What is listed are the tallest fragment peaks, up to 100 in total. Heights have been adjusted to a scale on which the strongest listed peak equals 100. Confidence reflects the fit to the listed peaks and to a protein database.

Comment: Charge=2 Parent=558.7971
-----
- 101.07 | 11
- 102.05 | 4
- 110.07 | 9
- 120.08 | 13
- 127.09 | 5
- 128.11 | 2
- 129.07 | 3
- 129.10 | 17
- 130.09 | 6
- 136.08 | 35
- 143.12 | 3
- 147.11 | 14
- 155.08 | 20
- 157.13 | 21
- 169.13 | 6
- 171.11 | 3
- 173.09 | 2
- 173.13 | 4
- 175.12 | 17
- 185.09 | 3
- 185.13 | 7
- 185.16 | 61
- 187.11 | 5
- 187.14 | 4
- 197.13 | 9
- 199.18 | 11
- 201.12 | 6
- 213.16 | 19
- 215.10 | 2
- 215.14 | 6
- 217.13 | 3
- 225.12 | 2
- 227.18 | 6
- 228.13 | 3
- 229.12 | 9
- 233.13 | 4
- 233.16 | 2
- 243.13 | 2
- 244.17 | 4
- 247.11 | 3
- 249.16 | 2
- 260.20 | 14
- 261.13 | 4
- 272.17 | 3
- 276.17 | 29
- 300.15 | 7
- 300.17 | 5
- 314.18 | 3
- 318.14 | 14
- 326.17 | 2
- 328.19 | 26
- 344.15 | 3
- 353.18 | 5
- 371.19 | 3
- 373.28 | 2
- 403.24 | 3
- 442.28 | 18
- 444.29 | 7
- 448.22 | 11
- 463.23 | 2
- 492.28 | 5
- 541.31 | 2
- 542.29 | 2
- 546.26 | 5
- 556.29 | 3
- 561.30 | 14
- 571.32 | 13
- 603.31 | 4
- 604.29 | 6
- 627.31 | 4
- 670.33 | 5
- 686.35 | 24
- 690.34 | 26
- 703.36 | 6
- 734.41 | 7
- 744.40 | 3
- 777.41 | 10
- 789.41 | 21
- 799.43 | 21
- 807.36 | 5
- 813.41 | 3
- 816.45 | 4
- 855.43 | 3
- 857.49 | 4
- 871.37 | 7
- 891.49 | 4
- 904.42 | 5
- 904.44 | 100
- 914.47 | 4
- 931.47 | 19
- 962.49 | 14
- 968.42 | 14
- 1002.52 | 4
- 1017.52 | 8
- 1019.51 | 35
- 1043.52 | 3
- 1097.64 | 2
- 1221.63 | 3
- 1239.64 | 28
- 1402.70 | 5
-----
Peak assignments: 175.12 -> y1 +R, 276.17 -> y2 +T, 448.22 -> y4 +GD, 561.30 -> y5 +L, 690.34 -> y6 +E, 789.41 -> y7 +V, 904.44 -> y8 +D, 1017.52 -> y9 +I, 213.16 -> b2 +VI, 328.19 -> b3 +D, 185.16 -> a2, 300.15 -> ELG internal, 344.15 -> DVE internal, 102.05 -> imm E
Best match: VIDVELGDTR
Reliability: 0.99
Formula: C47H81N13O18
Backbone bonds with an ion: 8 of 9
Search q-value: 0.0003
Order not fixed by the main ion series: G7-D8

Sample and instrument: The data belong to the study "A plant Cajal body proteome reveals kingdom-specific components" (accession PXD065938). This sample is of Nicotiana benthamiana origin. The sample: material: leaf nuclear fractions and isolated Cajal bodies; extract: fluorescence-activated sorted nuclei and particles, crosslink reversed; method: label-free, Orbitrap Exploris 480, top20 HCD; pooled peak list. Digest: trypsin. Fragment m/z values are singly charged equivalents where a charge could be assigned, and as recorded otherwise.